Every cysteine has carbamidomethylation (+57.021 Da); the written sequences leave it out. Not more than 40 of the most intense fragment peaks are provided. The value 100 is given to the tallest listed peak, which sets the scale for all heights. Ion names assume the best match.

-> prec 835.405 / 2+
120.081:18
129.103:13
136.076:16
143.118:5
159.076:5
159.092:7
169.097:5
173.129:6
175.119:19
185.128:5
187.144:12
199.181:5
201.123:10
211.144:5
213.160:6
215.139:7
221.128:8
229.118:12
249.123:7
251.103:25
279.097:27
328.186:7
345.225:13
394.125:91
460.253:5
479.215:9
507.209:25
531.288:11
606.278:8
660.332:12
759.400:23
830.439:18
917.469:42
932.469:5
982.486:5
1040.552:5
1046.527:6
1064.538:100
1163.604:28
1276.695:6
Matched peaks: y1 at 175.119; y3 at 345.225; y4 at 460.253; y5 at 531.288; y6 at 660.332; y7 at 759.400; y8 at 830.439; y9 at 917.469; y10 at 1064.538; y11 at 1163.604; y12 at 1276.695; b2 at 279.097; b3 at 394.125; b4 at 507.209; b5 at 606.278; y10-H2O at 1046.527; a2 at 251.103; a4 at 479.215; internal SA at 159.076; internal DL-CO at 201.123; internal LV at 213.160; internal DL at 229.118; internal DLV at 328.186; Imm-F at 120.081; Imm-Y at 136.076
Potential peptides:
1. DYDLVFSAVEADVAR (prob. 0.99)
Mods: none | Matched intensity: 84% | Bonds covered: 12 of 14 | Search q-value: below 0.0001 | Source protein: aspartate-semialdehyde dehydrogenase (asd, Q1D7W5) | Residues: 83-97 | Species: Myxococcus xanthus | Neutral mass: 1668.795 Da | Residues the ladder does not order: D1-Y2, V13-A14

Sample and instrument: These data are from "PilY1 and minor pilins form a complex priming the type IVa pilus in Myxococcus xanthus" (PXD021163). The biological source of the sample is Myxococcus xanthus DK 1622. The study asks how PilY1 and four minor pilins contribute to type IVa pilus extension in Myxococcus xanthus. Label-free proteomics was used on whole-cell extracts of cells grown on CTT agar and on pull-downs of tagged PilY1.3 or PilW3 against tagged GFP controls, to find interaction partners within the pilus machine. Conditions of this sample: strain: DK1622 derivative. The sample was digested using trypsin. The experiment used Q Exactive as its mass spectrometer.